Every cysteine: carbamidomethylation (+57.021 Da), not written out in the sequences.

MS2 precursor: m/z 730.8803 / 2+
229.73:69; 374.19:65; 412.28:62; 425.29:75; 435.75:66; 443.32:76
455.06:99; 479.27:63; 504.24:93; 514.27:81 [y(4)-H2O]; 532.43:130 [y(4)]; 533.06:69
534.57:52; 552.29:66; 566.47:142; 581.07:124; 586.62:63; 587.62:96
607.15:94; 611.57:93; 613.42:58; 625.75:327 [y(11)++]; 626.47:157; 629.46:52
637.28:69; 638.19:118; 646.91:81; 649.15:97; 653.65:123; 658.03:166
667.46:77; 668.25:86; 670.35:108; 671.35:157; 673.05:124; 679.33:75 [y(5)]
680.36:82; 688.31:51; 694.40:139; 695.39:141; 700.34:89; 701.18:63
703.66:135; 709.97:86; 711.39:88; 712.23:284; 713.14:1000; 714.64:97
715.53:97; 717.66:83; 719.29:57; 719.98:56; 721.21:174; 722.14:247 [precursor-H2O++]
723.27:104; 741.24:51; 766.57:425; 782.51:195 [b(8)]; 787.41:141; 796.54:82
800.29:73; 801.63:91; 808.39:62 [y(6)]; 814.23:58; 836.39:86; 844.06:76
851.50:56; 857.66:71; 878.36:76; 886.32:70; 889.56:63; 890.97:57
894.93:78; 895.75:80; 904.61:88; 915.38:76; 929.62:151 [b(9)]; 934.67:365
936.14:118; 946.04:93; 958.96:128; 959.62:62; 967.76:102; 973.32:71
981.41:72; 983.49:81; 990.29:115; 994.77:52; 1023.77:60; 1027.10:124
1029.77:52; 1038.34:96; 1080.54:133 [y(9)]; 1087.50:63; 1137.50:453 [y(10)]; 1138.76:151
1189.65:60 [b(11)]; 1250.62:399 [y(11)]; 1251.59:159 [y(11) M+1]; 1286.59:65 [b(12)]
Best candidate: PILGGSQEFPYPR (0.99)
Mods: none; Formula: C68H101N17O19; Calculated monoisotopic mass: 1459.7460 Da; Precursor error: +0.1 ppm; Explained intensity: 21%; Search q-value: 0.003

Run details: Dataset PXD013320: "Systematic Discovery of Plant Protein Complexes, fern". Taxon: Ceratopteris richardii. The digestion used trypsin. The instrument in this experiment was Orbitrap Fusion. Fragment tolerance: 0.5 m/z.